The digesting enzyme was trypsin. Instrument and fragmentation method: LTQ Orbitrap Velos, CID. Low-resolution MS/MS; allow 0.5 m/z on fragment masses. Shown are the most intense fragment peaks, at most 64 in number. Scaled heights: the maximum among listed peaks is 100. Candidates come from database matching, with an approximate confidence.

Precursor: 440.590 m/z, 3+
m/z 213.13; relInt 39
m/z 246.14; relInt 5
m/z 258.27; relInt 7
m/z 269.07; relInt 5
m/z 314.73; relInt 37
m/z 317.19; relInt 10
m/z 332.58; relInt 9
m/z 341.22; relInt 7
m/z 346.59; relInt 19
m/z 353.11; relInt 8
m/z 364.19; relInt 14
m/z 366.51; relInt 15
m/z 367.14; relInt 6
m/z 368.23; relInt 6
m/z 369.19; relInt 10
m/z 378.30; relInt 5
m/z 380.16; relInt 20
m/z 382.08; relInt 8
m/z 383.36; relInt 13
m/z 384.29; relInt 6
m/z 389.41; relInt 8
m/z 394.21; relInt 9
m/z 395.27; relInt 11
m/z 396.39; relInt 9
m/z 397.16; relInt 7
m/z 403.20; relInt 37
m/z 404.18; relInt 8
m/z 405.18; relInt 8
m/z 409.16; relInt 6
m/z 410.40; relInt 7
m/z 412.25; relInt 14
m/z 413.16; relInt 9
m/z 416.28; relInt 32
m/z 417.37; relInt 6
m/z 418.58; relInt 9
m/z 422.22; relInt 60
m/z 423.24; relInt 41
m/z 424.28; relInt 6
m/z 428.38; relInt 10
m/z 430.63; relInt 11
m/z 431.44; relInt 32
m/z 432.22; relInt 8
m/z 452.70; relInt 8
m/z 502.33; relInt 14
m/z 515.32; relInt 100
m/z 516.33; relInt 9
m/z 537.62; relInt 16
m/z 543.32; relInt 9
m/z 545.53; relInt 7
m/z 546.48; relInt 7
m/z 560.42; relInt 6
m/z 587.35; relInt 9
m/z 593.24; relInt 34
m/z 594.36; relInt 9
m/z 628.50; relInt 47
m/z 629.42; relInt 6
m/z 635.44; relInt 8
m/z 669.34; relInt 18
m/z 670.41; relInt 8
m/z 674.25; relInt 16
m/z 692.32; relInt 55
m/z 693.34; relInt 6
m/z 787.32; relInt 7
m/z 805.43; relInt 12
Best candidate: YASVGDVIVVAVK
Match probability: 99%
PTMs: none; Calculated mass: 1318.7497 Da; Intensity explained: 55%; Cleavages seen: 9 of 12; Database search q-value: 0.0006; Precursor neutral mass: 1318.748 Da; Residues whose order the peaks leave open: Y1-A2, S3-G5
Matched peaks: 515.32: y5; 422.22: y8(2+); 692.32: b7; 628.50: y6; 314.73: y6(2+); 403.20: b8(2+) or b4-H2O; 593.24: b6; 416.28: y4; 346.59: b7(2+); 502.33: b10(2+); 364.19: y7(2+); 805.43: b8; 317.19: y3; 587.35: b12(2+); 394.21: b8-H2O(2+); 594.36: b6 M+1; 516.33: y5 M+1; 543.32: y11(2+); 452.70: b9(2+); 258.27: y5(2+); 693.34: b7 M+1; 417.37: y4 M+1; 629.42: y6 M+1; 246.14: y2